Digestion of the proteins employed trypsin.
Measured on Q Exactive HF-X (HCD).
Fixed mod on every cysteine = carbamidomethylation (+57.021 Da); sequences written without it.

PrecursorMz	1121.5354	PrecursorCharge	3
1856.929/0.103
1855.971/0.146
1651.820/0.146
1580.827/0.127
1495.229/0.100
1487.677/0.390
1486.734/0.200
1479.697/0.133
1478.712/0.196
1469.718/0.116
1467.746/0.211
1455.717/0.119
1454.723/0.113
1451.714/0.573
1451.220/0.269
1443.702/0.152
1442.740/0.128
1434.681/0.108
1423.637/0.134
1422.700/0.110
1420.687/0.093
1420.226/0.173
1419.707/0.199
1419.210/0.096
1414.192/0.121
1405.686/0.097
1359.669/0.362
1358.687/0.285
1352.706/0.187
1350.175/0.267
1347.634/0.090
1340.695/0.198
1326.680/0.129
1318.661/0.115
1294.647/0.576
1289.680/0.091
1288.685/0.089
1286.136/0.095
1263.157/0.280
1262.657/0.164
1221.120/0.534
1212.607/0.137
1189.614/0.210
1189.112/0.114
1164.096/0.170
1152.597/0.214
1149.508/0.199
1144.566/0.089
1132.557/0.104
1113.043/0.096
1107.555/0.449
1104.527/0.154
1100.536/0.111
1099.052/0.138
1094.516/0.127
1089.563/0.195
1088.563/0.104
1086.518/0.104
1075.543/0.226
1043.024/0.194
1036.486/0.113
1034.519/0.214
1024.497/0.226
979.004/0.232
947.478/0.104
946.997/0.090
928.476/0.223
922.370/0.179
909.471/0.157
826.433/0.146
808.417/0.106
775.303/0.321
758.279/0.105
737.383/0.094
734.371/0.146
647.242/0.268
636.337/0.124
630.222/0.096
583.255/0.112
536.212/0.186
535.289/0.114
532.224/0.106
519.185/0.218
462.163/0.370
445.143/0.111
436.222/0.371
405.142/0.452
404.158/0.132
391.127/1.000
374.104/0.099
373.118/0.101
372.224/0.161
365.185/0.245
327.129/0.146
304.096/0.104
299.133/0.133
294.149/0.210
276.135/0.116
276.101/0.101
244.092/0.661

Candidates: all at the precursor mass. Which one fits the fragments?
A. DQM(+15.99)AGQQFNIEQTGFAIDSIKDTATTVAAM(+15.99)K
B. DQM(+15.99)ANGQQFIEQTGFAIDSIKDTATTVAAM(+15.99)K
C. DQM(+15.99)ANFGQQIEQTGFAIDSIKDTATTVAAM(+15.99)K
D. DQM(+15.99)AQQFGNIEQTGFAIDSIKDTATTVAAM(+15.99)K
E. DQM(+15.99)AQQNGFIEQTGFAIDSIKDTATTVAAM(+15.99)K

Answer: A, DQM(+15.99)AGQQFNIEQTGFAIDSIKDTATTVAAM(+15.99)K. The counts of b and y ions that match are 35 for A, 27 for B, 27 for C, 29 for D and 27 for E.

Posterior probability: 0.99
What each peak is: 391.13 b3; 244.09 b2; 1294.65 y24(2+); 1451.71 y27(2+) 13C; 1221.12 y23(2+); 1107.56 y21(2+); 436.22 y4; 462.16 b4; 775.30 b7; 1358.69 y25(2+); 1451.22 y27(2+); 647.24 b6; 1350.18 y25-NH3(2+); 365.19 y3; 979.00 y19(2+); 1024.50 y10; 928.48 y18(2+); 519.19 b5; 1034.52 y20-NH3(2+); 1152.60 y11; 1467.75 y14; 294.15 y2; 1189.61 y23-CH4SO(2+) 13C; 1486.73 y28(2+); 1419.71 y27-CH4SO(2+) 13C; 1149.51 b10; 1043.02 y20(2+); 1352.71 y13; 922.37 b8; 1164.10 y22(2+); 372.22 y4-CH4SO; 909.47 y9; 1855.97 y18; 734.37 y14(2+); 327.13 b3-CH4SO; 826.43 y16(2+); 1099.05 y21-NH3(2+); 1212.61 y23-NH3(2+); 404.16 int. QM(+15.99)AG; 1326.68 y25-CH4SO(2+); 1580.83 y15; 636.34 y6; 1414.19 y26-NH3(2+); 276.14 y2-H2O; 535.29 y5; 1189.11 y23-CH4SO(2+); 445.14 b4-NH3; 1422.70 y26(2+); 808.42 y8; 758.28 b7-NH3; 276.10 int. QM(+15.99); 373.12 b3-H2O; 374.10 b3-NH3; 1419.21 y27-CH4SO(2+); 630.22 b6-NH3; 1286.14 y24-NH3(2+); 737.38 y7; 947.00 y19-CH4SO(2+)